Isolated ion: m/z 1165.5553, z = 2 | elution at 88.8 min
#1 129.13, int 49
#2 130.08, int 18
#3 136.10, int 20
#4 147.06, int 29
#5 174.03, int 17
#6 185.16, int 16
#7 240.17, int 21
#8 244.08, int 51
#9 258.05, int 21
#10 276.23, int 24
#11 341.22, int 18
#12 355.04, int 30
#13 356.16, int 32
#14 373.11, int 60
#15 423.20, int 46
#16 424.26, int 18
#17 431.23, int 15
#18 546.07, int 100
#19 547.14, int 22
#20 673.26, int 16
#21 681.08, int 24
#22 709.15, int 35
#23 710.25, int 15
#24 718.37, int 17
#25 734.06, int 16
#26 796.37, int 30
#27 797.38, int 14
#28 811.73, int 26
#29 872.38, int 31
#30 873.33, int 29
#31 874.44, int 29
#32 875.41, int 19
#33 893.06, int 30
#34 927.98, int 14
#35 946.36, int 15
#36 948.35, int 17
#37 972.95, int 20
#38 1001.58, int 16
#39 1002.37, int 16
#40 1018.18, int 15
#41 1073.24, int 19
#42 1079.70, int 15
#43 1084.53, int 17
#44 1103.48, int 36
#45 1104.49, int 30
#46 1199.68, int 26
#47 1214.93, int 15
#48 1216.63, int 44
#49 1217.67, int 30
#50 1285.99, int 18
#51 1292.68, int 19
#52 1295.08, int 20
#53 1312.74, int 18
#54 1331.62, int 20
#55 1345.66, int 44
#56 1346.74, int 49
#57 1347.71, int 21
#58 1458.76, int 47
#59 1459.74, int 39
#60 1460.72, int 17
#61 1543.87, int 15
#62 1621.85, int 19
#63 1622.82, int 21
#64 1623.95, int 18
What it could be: {"[+42.0106]-MEQDYYLELNDRPVVFEK": "99%"}
Chemical formula: C105H156N24O34S | Explained intensity: 53% | Bonds covered: 13 of 17 | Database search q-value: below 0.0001 | Stretches of unproven order: E2-Q3, N10-D11, P13-V15
Identified fragments:
#1 129.13, int 49 y1-H2O+
#2 130.08, int 18 n/a
#3 136.10, int 20 imm(Y)
#4 147.06, int 29 y1+
#5 174.03, int 17 b1+
#6 185.16, int 16 n/a
#7 240.17, int 21 n/a
#8 244.08, int 51 n/a
#9 258.05, int 21 y2-H2O+
#10 276.23, int 24 y2+
#11 341.22, int 18 n/a
#12 355.04, int 30 n/a
#13 356.16, int 32 n/a
#14 373.11, int 60 n/a
#15 423.20, int 46 y3+
#16 424.26, int 18 y3+ 13C
#17 431.23, int 15 b3+
#18 546.07, int 100 b4+
#19 547.14, int 22 b4+ 13C
#20 673.26, int 16 y11++
#21 681.08, int 24 n/a
#22 709.15, int 35 b5+
#23 710.25, int 15 b5+ 13C
#24 718.37, int 17 y6+
#25 734.06, int 16 n/a
#26 796.37, int 30 n/a
#27 797.38, int 14 n/a
#28 811.73, int 26 y13++
#29 872.38, int 31 b6+
#30 873.33, int 29 n/a
#31 874.44, int 29 y7+
#32 875.41, int 19 y7+ 13C
#33 893.06, int 30 y14++
#34 927.98, int 14 n/a
#35 946.36, int 15 n/a
#36 948.35, int 17 n/a
#37 972.95, int 20 n/a
#38 1001.58, int 16 n/a
#39 1002.37, int 16 n/a
#40 1018.18, int 15 n/a
#41 1073.24, int 19 n/a
#42 1079.70, int 15 n/a
#43 1084.53, int 17 n/a
#44 1103.48, int 36 y9+
#45 1104.49, int 30 y9+ 13C
#46 1199.68, int 26 n/a
#47 1214.93, int 15 n/a
#48 1216.63, int 44 y10+
#49 1217.67, int 30 y10+ 13C
#50 1285.99, int 18 n/a
#51 1292.68, int 19 n/a
#52 1295.08, int 20 n/a
#53 1312.74, int 18 n/a
#54 1331.62, int 20 n/a
#55 1345.66, int 44 y11+
#56 1346.74, int 49 n/a
#57 1347.71, int 21 n/a
#58 1458.76, int 47 y12+
#59 1459.74, int 39 y12+ 13C
#60 1460.72, int 17 n/a
#61 1543.87, int 15 n/a
#62 1621.85, int 19 y13+
#63 1622.82, int 21 y13+ 13C
#64 1623.95, int 18 n/a

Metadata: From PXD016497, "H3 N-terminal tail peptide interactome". Sample origin: Xenopus laevis. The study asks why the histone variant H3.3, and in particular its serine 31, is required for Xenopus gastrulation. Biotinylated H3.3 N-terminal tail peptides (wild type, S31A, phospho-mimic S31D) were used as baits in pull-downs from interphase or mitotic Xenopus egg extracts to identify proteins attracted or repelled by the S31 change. Sample conditions: material: egg extract; extract: biotinylated H3.3 N-terminal tail peptide pull-down, streptavidin beads. Cleavage enzyme: trypsin. The mass spectrometer used was Orbitrap Fusion, with HCD as the fragmentation method. Fragment masses are of low resolution, good to about 0.5 m/z.